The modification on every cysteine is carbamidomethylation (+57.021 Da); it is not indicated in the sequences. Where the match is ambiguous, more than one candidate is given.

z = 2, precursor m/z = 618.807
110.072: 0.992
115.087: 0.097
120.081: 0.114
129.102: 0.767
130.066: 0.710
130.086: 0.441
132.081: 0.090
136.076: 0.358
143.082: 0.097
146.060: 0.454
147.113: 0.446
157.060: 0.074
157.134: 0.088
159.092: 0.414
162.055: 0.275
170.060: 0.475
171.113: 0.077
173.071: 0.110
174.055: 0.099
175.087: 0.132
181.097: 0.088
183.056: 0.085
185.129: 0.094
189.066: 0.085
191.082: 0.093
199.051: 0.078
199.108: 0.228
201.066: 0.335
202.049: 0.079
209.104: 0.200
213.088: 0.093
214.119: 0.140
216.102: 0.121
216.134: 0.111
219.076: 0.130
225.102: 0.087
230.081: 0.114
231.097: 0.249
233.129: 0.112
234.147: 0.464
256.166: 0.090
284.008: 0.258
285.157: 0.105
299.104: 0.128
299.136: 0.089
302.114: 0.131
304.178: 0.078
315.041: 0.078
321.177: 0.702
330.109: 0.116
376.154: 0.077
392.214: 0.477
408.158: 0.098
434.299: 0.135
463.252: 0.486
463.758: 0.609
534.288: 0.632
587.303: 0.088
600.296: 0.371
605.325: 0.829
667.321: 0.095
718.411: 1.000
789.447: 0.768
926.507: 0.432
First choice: YM[Oxidation]HALAAAASSK [99%]
Formula: C53H85N15O17S | Bonds covered: 10 of 11 | Protein: Guanidinoacetate N-methyltransferase (GAMT, Q14353) | Species: Homo sapiens
Matched peaks:
H immonium: 110.072
int. AA-CO: 115.087
y_1-H2O: 129.102
y_1-NH3: 130.086
Y immonium: 136.076
int. AA: 143.082
y_1: 147.113
int. AL-CO: 157.134
int. AL: 185.129
int. HA: 209.104
int. AAA: 214.119
y_2-H2O: 216.134
y_2: 234.147
int. ALA: 256.166
int. AAAA: 285.157
y_3: 321.177
y_4: 392.214
y_5: 463.252
y_10++: 463.758
y_6: 534.288
y_7: 605.325
y_8: 718.411
y_9: 789.447
y_10: 926.507

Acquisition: Taxonomy: Homo sapiens. The fragments were produced by HCD.